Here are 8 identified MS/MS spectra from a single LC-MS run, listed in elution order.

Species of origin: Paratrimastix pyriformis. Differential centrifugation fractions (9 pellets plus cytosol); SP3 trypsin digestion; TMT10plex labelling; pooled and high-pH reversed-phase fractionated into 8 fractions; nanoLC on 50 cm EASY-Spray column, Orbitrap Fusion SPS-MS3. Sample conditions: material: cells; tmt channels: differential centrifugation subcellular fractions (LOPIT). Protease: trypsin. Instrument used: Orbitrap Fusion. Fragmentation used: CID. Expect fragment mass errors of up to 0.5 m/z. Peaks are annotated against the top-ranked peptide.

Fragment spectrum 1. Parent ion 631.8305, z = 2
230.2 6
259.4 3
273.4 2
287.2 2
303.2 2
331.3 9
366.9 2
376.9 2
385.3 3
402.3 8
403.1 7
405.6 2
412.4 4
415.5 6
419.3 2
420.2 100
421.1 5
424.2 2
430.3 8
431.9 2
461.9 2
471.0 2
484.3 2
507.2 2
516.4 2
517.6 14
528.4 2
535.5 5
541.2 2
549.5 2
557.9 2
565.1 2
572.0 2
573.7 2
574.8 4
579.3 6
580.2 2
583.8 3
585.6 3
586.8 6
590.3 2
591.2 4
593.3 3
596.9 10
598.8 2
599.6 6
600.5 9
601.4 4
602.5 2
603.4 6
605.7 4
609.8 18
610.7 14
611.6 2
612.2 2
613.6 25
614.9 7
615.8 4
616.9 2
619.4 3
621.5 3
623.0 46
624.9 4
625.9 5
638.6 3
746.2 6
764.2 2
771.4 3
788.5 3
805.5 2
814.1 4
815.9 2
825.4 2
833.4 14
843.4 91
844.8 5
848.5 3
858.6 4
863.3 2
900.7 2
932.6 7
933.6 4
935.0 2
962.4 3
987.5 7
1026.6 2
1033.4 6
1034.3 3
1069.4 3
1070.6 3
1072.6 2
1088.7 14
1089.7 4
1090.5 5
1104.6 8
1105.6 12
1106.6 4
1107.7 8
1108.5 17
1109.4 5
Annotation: y(4) at 420.2; y(8) at 833.4; b(1) +(+229.16)-T at 331.3; b(2) +V at 430.3; b(6) at 843.4; b(8) +GS at 987.5; b(9) +T at 1088.7; b(2)-H2O at 412.4; b(6)-H2O at 825.4; b(9)-H2O at 1070.6; a(1) at 303.2; a(4) at 603.4; prec-H2O^2+ at 623.0; y(4) iso1 at 421.1; b(9) iso1 at 1089.7
Best hit: (+229.16)-TVSNPDGSTR - 99%
Modified residues: a TMT 6/10/11-plex tag on the N-terminus | Precursor mass error: -0.1 ppm | Backbone bonds with an ion: 5 of 9 | Source protein: Histidine kinase (PAPYR_703, A0ABQ8UZ95) | Residues: 304-313

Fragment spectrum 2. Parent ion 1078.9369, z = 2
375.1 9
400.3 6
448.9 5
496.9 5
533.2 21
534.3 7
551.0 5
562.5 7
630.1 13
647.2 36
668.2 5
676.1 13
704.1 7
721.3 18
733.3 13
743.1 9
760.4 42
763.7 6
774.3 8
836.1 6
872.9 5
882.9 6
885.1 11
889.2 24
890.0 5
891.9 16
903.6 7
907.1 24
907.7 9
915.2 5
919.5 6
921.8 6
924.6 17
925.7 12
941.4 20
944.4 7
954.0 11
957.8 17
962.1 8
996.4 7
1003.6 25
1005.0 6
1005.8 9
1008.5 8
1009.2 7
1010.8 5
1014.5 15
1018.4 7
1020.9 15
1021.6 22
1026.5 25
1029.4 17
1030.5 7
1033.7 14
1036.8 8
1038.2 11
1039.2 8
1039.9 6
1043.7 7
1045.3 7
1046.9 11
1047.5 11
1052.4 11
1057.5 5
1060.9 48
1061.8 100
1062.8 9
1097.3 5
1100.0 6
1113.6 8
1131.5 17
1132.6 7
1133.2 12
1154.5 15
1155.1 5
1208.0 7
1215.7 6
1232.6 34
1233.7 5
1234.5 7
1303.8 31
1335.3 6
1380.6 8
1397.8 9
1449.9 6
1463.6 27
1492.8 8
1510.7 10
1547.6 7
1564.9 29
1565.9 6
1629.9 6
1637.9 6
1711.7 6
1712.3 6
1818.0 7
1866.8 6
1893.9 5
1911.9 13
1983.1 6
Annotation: y(5) at 533.2; y(6) +N at 647.2; y(7) +L at 760.4; y(8) +E at 889.2; y(9) +N at 1003.6; y(10) +Q at 1131.5; y(11) +T at 1232.6; y(12) +A at 1303.8; y(13) +C(+57.02) at 1463.6; y(14) +T at 1564.9; y(15) +M(+15.99) at 1711.7; y(16)^2+ +A at 891.9; y(17)^2+ +V at 941.4; b(3) +C(+57.02)DV at 375.1; b(9) at 1026.5; b(10) +Q at 1154.5; b(12) +NE at 1397.8; b(13) +L at 1510.7; b(17) at 1911.9; y(10)-H2O at 1113.6; y(11)-NH3 at 1215.7; y(14)-NH3 at 1547.6; b(6)-H2O at 676.1; b(9)-H2O at 1008.5; b(12)-NH3 at 1380.6; b(17)-H2O at 1893.9; y(5) iso1 at 534.3; y(10) iso1 at 1132.6; y(11) iso1 at 1233.7; y(14) iso1 at 1565.9
Best hit: C(+57.02)DVAM(+15.99)TC(+57.02)ATQNELNGDDAR - 99%
Modified residues: carbamidomethylation on C1, oxidation on M5 and carbamidomethylation on C7 | Precursor mass error: +1.1 ppm | Backbone bonds with an ion: 14 of 18

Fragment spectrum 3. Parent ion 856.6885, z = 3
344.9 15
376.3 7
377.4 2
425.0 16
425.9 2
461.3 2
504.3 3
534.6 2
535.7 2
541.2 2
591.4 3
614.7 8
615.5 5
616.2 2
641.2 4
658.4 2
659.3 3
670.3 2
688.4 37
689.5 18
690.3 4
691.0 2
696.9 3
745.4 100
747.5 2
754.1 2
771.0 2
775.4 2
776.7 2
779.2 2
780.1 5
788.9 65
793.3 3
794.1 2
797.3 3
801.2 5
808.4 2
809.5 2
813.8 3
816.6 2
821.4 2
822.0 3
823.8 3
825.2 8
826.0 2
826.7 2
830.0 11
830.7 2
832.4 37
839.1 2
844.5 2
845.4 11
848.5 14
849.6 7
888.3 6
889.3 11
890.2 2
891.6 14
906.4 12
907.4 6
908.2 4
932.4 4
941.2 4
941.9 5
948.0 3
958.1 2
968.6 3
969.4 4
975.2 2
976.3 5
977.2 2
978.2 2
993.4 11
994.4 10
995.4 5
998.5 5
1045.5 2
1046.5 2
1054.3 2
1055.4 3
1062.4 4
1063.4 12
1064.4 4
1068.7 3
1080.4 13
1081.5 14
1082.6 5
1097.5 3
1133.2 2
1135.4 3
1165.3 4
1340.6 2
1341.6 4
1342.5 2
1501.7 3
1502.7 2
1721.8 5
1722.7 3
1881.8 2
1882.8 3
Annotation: y(1) +K(+229.16) at 376.3; y(2) +Q at 504.3; y(3) +S at 591.4; y(4) +P at 688.4; y(4)^2+ at 344.9; y(5) +C(+57.02) at 848.5; y(5)^2+ at 425.0; y(7) +GY at 1068.7; y(8)^2+ +C(+57.02) at 614.7; y(14)^2+ at 968.6; b(4) at 461.3; b(7) +GDC(+57.02) at 793.3; b(8) +L at 906.4; b(9) +S at 993.4; b(10) +S at 1080.4; b(12) +PY at 1340.6; y(16)-H2O^2+ at 1045.5; b(8)-NH3 at 889.3; b(9)-NH3 at 976.3; b(10)-H2O at 1062.4; b(10)-NH3 at 1063.4; y(1) iso1 at 377.4; y(4) iso1 at 689.5; b(7) iso1 at 794.1; y(5) iso1 at 849.6; b(8)-NH3 iso1 at 890.2; b(8) iso1 at 907.4; b(9)-NH3 iso1 at 977.2; b(10)-NH3 iso1 at 1064.4
Best hit: NADC(+57.02)GDC(+57.02)LSSPYC(+57.02)GYC(+57.02)PSQK(+229.16) - 99%
Modified residues: carbamidomethylation on C4, carbamidomethylation on C7, carbamidomethylation on C13, carbamidomethylation on C16 and a TMT 6/10/11-plex tag on K20 | Precursor mass error: +1.9 ppm | Backbone bonds with an ion: 13 of 19 | Source protein: CRE-TAG-53 protein (PAPYR_2922, A0ABQ8UND7) | Residues: 451-470

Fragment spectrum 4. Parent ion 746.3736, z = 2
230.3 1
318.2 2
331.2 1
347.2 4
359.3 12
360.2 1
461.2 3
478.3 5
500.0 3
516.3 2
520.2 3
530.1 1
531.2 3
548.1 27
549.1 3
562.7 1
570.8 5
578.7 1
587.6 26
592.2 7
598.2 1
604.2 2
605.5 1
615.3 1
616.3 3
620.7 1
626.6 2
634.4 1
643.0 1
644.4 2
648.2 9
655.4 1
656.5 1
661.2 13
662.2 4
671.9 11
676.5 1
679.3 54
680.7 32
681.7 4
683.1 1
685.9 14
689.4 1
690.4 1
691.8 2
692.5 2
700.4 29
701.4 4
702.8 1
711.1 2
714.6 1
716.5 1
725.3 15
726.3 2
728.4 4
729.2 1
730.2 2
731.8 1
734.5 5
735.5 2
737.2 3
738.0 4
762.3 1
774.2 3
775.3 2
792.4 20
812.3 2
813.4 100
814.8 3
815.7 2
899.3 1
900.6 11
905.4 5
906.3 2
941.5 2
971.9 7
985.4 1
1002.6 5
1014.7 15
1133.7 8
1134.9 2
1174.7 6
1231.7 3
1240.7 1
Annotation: y(3) +GQ(+0.98)L at 318.2; y(4) +C(+57.02) at 478.3; y(5) +N at 592.2; y(6) +S at 679.3; y(7) +I at 792.4; y(10) +PMI at 1133.7; b(1) +(+229.16)-E at 359.3; b(3) +PM at 587.6; b(4) +I at 700.4; b(5) +I at 813.4; b(6) +S at 900.6; b(7) +N at 1014.7; b(8) +C(+57.02) at 1174.7; b(9) +G at 1231.7; y(4)-NH3 at 461.2; y(6)-H2O at 661.2; b(1) iso1 at 360.2; b(4) iso1 at 701.4
Best hit: (+229.16)-EPMIISNC(+57.02)GQ(+0.98)L - 98%
Modified residues: a TMT 6/10/11-plex tag on the N-terminus, carbamidomethylation on C8 and deamidation on Q10 | Precursor mass error: +1.0 ppm | Backbone bonds with an ion: 8 of 10 | Source protein: Peptidyl-prolyl cis-trans isomerase (PAPYR_35, A0ABQ8UZP7) | Residues: 157-167

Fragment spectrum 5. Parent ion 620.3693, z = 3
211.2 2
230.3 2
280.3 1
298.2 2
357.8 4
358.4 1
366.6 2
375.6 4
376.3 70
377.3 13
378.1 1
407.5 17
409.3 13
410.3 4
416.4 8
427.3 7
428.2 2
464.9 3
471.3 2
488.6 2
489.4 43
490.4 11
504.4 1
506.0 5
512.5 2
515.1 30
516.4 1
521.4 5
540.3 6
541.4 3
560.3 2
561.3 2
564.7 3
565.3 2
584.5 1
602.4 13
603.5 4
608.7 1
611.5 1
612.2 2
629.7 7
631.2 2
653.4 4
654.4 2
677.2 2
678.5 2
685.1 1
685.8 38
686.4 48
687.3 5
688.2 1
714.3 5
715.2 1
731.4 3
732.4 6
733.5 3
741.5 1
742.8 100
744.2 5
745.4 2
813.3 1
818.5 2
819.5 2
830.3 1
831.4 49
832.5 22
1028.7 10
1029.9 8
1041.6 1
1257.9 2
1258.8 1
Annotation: y(1) +K(+229.16) at 376.3; y(2) +L at 489.4; y(3) +L at 602.4; y(4) +E at 731.4; y(5) +S at 818.5; y(7) +PL at 1028.7; y(7)^2+ at 515.1; b(4) at 560.3; b(6) +AT at 732.4; b(7) +V at 831.4; b(7)^2+ at 416.4; b(8)^2+ +P at 464.9; b(9) +L at 1041.6; b(9)^2+ at 521.4; b(13)^2+ at 742.8; y(7)-H2O^2+ at 506.0; b(7)-H2O^2+ at 407.5; b(9)-H2O^2+ at 512.5; b(12)^2+ or y(11)^2+ at 685.8; y(1) iso1 at 377.3; y(2) iso1 at 490.4; y(3) iso1 at 603.5; b(7) iso1 at 832.5; y(7) iso1 at 1029.9
Best hit: (+229.16)-DSGAATVPLSELLK(+229.16) - 99%
Modified residues: a TMT 6/10/11-plex tag on the N-terminus and a TMT 6/10/11-plex tag on K14 | Precursor mass error: +2.3 ppm | Backbone bonds with an ion: 9 of 13 | Source protein: Pyruvate:ferredoxin oxidoreductase (PAPYR_13313, A0ABQ8U3Y7) | Residues: 90-103

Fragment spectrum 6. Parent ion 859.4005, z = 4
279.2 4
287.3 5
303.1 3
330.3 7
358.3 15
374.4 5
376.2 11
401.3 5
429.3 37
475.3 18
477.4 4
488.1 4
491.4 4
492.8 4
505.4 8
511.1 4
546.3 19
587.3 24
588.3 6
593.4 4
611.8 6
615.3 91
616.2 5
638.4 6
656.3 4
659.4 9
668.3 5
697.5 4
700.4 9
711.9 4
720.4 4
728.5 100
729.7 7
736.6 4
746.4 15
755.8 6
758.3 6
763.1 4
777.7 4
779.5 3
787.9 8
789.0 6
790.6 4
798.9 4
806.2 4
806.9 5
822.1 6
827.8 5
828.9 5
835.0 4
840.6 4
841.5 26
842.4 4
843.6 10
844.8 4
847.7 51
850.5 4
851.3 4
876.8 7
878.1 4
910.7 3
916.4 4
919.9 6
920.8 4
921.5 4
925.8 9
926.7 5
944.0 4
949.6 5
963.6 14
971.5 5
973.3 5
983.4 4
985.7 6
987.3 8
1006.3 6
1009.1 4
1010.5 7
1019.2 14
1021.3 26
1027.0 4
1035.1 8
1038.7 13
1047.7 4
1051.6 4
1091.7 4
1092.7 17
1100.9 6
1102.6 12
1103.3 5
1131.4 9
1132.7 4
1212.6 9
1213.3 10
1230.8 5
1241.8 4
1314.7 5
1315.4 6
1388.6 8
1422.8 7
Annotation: y(2) +QR at 303.1; y(4) +TA at 475.3; y(5) +A at 546.3; y(6) +L at 659.4; y(9) +GM(+15.99)F at 1010.5; y(10)^2+ +Y at 587.3; b(18)^2+ at 1102.6; b(19)^2+ +G at 1131.4; b(22)^2+ +YGM(+15.99) at 1314.7; b(6)-H2O at 746.4; b(17)^2+ or b(8) at 1021.3; b(20)^2+ or y(11)-H2O at 1212.6
Best hit: (+229.16)-DGHGPAWANSLFEDNAEYGYGM(+15.99)FLATAQR via the M+1 peak - 98%
Modified residues: a TMT 6/10/11-plex tag on the N-terminus and oxidation on M22 | Backbone bonds with an ion: 8 of 28

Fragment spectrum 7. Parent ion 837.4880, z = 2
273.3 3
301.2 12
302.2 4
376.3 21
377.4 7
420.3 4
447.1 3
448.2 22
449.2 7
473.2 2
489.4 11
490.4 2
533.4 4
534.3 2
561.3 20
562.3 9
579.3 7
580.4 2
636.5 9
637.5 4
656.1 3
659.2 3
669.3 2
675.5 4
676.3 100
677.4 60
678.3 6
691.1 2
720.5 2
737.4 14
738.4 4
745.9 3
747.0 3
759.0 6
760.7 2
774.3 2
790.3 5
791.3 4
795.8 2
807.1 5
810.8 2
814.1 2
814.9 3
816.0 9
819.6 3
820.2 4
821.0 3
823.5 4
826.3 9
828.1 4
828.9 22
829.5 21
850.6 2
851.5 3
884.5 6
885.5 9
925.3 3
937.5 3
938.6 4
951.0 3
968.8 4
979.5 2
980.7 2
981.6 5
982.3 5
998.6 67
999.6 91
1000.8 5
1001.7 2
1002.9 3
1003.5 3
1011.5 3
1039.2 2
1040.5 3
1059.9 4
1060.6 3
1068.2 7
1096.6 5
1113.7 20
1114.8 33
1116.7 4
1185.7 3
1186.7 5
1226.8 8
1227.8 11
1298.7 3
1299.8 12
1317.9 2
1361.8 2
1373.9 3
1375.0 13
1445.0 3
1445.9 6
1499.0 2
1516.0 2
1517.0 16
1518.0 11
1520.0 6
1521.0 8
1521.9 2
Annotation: y(1) +K(+229.16) at 376.3; y(2) +L at 489.4; y(3) +F at 636.5; y(4) +T at 737.4; y(5) +F at 884.5; y(6) +N at 998.6; y(7) +N(+0.98) at 1113.7; b(1) +(+229.16)-A at 301.2; b(2) +F at 448.2; b(3) +L at 561.3; b(4) +N(+0.98) at 676.3; b(5) +N at 790.3; b(6) +F at 937.5; b(8) +TF at 1185.7; b(9) +L at 1298.7; y(4)-NH3 at 720.5; y(6)-NH3 at 981.6; y(7)-NH3 at 1096.6; a(2) at 420.3; a(3) at 533.4; y(1) iso1 at 377.4; b(2) iso1 at 449.2; y(2) iso1 at 490.4; b(3) iso1 at 562.3; y(3) iso1 at 637.5; y(4) iso1 at 738.4
Best hit: (+229.16)-AFLN(+0.98)NFTFLK(+229.16) - 98%
Modified residues: a TMT 6/10/11-plex tag on the N-terminus, deamidation on N4 and a TMT 6/10/11-plex tag on K10 | Precursor mass error: +1.2 ppm | Backbone bonds with an ion: 9 of 9 | Source protein: Uncharacterized protein (PAPYR_11832, A0ABQ8UA02) | Residues: 114-123

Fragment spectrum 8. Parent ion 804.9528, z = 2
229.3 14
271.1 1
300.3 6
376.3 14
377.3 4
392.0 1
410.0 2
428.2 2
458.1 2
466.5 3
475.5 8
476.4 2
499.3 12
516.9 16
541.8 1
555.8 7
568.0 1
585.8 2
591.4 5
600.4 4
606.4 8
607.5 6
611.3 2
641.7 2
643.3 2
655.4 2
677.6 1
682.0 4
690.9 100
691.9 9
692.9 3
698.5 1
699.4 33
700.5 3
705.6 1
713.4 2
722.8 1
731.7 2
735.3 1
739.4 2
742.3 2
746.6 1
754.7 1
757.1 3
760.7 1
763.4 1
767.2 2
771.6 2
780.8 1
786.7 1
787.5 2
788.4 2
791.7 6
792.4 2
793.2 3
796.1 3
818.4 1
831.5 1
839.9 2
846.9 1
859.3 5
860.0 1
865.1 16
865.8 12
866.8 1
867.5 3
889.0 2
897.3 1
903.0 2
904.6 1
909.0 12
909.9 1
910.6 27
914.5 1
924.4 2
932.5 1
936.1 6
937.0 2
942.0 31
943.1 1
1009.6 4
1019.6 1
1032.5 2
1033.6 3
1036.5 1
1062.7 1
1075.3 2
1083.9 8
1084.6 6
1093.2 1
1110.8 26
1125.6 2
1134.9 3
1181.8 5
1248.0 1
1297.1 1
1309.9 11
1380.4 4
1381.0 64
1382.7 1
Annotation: y(2) +PL at 229.3; y(3) +A at 300.3; y(4) +Q at 428.2; y(5) +A at 499.3; y(9) at 910.6; y(10) +V at 1009.6; b(3) +(+229.16)-QIE at 600.4; b(4) +V at 699.4; b(6) +PA at 867.5; b(8) +GW at 1110.8; b(9) +A at 1181.8; b(10) +Q at 1309.9; b(11) +A at 1381.0; prec-H2O^2+ at 796.1; b(4) iso1 at 700.5
Best hit: (+229.16)-QIEVPAGWAQAPL - 99%
Modified residues: a TMT 6/10/11-plex tag on the N-terminus | Precursor mass error: +2.2 ppm | Backbone bonds with an ion: 7 of 12 | Source protein: Pyruvate:ferredoxin oxidoreductase (PAPYR_12211, A0ABQ8U3W5) | Residues: 1330-1342